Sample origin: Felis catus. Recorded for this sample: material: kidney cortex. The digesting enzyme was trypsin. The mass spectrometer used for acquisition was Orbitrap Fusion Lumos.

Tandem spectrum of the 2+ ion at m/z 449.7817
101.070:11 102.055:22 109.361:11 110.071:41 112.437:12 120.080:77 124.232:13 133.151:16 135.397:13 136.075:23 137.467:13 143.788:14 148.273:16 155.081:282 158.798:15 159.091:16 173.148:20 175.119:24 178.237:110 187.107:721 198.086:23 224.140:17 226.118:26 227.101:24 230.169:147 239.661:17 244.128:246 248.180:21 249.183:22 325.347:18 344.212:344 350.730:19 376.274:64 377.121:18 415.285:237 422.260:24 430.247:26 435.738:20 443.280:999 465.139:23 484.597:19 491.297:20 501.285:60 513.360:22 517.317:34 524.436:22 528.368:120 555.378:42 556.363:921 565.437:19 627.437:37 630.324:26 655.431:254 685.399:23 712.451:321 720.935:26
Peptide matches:
1. (+229.16)-NVIVGPA, probability 0.95
Modified residues: a TMT 6/10/11-plex tag on the N-terminus; Share of listed intensity explained: 81%; Backbone bonds with an ion: 5 of 6; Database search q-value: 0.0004; Protein match: Protein-glutamine gamma-glutamyltransferase 2 (TGM2, A0ABI7XZM1); Order taken from the database: P6-A7
Ions assigned: 187.107 -> y2 +PA | 244.128 -> y3 +G | 344.212 -> b1 +(+229.16)-N | 443.280 -> b2 +V | 556.363 -> b3 +I | 655.431 -> b4 +V | 712.451 -> b5 +G | 226.118 -> y3-H2O | 415.285 -> a2 | 528.368 -> a3 | 627.437 -> a4 | 155.081 -> GP internal | 230.169 -> intact tag